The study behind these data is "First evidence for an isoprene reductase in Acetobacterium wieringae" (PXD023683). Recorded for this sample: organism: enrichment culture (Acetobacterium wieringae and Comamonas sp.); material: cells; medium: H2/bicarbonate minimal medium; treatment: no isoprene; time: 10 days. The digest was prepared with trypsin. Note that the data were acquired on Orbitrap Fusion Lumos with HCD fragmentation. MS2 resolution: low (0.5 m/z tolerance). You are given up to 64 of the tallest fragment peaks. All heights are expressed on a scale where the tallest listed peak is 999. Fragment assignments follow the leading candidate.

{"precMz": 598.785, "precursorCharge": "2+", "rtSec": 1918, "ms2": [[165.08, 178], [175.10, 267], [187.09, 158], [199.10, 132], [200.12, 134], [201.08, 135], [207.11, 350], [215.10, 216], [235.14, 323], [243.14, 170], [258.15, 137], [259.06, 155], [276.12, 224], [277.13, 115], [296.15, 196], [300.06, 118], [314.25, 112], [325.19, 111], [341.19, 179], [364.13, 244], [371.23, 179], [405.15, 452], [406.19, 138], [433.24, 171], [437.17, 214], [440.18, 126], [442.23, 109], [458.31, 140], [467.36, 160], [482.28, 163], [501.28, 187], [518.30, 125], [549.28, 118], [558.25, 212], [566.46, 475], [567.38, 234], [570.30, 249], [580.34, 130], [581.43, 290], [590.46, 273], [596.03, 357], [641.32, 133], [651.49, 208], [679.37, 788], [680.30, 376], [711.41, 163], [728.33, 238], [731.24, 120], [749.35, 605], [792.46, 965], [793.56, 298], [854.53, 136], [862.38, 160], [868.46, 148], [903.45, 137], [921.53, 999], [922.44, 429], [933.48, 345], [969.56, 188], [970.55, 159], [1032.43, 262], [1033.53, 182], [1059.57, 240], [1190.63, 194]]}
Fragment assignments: 175.10 [y1] | 258.15 [b2-H2O] | 259.06 [b2-NH3] | 276.12 [b2] | 405.15 [b3] | 406.19 [b3 iso1] | 437.17 [y3] | 501.28 [b4-NH3] | 518.30 [b4] | 549.28 [y4-NH3] | 566.46 [y4] | 567.38 [y4 iso1] | 679.37 [y5] | 680.30 [y5 iso1] | 792.46 [y6] | 793.56 [y6 iso1] | 903.45 [y7-H2O] | 921.53 [y7] | 922.44 [y7 iso1]
Sequence: M(ox)QEIIEFDR
ID confidence: 0.99
PTMs: oxidation on M1
Calculated mass: 1195.5543 Da
Matched intensity: 43%
Bonds covered: 6 of 8
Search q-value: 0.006
Neutral mass: 1195.555 Da
Stretches of unproven order: M1-Q2, F7-D8